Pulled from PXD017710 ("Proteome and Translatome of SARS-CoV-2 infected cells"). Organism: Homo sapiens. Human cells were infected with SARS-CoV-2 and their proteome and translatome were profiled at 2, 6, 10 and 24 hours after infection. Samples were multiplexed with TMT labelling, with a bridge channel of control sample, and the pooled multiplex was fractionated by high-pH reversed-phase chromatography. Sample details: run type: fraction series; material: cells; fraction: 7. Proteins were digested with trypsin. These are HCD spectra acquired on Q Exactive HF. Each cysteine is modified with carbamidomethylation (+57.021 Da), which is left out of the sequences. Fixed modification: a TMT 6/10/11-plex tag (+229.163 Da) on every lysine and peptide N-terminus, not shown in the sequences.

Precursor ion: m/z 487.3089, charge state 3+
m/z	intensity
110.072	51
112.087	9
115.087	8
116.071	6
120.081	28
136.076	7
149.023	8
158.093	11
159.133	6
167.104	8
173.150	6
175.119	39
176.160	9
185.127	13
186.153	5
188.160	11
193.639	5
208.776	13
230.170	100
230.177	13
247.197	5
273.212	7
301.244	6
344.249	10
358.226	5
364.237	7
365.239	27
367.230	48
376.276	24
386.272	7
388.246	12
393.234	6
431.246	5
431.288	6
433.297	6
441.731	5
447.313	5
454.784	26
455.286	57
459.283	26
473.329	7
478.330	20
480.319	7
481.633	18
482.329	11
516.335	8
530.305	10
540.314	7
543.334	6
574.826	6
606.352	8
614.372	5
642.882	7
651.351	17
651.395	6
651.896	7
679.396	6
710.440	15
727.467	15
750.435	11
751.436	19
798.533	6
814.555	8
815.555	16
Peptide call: RILDSNKR
ID confidence: 80%
Other contenders: nothing close
Measured neutral mass: 1458.905 Da
Peak identities: 112.087 [immonium R-NH3] | 158.093 [y1-NH3] | 175.119 [y1] | 193.639 [b1²⁺] | 230.170 [whole tag] | 358.226 [y4-H2O²⁺] | 364.237 [b4²⁺] | 367.230 [y4²⁺] | 386.272 [b1] | 481.633 [precursor-NH3³⁺] | 482.329 [b2-NH3] | 710.440 [b4-NH3] | 727.467 [b4]